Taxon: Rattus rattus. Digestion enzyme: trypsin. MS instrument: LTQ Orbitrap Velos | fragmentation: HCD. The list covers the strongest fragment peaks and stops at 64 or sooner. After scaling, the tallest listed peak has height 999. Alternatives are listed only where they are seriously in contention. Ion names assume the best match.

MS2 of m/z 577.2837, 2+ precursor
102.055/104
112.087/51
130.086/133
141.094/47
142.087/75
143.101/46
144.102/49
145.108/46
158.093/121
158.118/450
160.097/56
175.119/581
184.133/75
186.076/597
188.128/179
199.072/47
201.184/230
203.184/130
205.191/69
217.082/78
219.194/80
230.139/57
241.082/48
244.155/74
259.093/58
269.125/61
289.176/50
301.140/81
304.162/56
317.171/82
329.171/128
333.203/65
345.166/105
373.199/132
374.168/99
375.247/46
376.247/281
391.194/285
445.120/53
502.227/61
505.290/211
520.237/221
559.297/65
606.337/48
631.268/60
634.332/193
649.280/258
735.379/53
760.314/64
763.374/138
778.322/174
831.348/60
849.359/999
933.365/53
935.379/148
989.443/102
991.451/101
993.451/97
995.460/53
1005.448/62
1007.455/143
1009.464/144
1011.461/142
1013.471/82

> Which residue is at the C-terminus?
Arginine, written R.

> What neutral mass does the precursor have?
In daltons, 1152.553, from (m/z − 1.00728) × 2.

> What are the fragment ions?
175.119	y1 +R
304.162	y2 +E
391.194	y3 +S
520.237	y4 +E
649.280	y5 +E
778.322	y6 +E
376.247	b1 +(+304.21)-A
505.290	b2 +E
634.332	b3 +E
763.374	b4 +E
158.093	y1-NH3
374.168	y3-NH3
502.227	y4-H2O
631.268	y5-H2O
760.314	y6-H2O
606.337	a3
735.379	a4
102.055	imm. E
112.087	imm. R-NH3

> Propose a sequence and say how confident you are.
(+304.21)-AEEESER
Chance of being right: 99%
Runners-up: none

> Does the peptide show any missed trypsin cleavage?
The peptide contains none.

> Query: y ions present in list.
y1, y2, y3, y4, y5 and y6.